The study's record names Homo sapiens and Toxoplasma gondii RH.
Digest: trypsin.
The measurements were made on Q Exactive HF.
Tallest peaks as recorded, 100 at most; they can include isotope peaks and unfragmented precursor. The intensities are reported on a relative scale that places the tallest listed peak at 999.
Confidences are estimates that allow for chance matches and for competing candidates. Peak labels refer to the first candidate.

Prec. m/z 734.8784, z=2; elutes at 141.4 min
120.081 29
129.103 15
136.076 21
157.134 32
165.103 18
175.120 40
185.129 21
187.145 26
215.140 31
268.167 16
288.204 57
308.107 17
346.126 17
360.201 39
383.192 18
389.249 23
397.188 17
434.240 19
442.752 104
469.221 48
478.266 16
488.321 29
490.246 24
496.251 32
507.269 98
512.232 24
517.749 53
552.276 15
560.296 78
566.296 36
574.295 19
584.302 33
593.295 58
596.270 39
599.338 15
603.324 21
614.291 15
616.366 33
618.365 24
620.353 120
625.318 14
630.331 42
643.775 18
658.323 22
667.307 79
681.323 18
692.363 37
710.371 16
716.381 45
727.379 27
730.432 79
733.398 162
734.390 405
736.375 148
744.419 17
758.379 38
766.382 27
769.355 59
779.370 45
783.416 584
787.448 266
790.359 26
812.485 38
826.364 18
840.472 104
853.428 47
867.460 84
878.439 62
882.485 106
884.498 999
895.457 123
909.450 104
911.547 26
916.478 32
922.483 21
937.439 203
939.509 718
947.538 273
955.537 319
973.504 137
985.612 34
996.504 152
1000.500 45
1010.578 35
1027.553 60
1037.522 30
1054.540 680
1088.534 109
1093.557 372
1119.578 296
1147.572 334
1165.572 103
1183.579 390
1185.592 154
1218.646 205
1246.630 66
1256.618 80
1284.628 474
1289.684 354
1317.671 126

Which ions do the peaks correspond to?
120.08 immonium F
136.08 immonium Y
157.13 a2+
175.12 y1+
185.13 b2+
268.17 b3-H2O+
346.13 int TED
360.20 y3+
490.25 y4-NH3+
507.27 y4+
512.23 b5-H2O+
603.32 y5-NH3+
620.35 y5+
783.42 y6+
882.49 y7+
922.48 y8-NH3+
939.51 y8+
1054.54 y9+
1165.57 y10-H2O+
1183.58 y10+
1284.63 y11+

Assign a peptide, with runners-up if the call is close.
1. ALTEDGVYLFGQR (99%)

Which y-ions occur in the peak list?
y1, y3, y4, y5, y6, y7, y8, y9, y10 and y11.

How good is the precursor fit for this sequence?
Referenced to the computed m/z of 734.8752, the error is +4.4 ppm.